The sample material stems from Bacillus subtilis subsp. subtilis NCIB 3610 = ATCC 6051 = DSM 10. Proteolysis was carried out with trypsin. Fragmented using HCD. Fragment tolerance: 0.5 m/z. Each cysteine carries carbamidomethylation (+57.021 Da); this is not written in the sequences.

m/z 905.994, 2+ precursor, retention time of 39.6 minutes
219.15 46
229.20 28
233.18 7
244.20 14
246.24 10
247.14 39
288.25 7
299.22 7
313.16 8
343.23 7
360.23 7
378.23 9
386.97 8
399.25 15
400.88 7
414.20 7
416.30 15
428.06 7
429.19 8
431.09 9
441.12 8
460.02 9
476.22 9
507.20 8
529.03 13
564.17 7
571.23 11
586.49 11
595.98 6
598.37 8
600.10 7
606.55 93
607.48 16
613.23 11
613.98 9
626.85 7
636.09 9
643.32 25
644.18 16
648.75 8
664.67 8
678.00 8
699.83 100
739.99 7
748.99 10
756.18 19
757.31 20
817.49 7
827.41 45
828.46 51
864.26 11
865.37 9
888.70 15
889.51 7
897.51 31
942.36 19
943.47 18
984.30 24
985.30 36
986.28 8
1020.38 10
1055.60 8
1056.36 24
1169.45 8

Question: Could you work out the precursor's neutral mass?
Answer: 1809.973 Da. Working: subtract the proton mass 1.00728 from the m/z, then multiply by 2.

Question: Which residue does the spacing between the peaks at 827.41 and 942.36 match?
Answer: Peak-to-peak difference 114.95; matches aspartate (D), residue mass 115.03.

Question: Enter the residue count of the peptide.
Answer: 18 residues.

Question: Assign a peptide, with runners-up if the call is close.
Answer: AVQDADRLDAIGAVGIAR (99%)

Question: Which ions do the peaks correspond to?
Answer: y2 at 246.24; y4 at 416.30; y7 at 643.32; y9 at 827.41; y10 at 942.36; y11 at 1055.60; y12 2+ at 606.55; y14 2+ at 699.83; b3 at 299.22; b6 at 600.10; b9 at 984.30; b12 2+ at 613.23; b13 2+ at 648.75; b7 or y8 at 756.18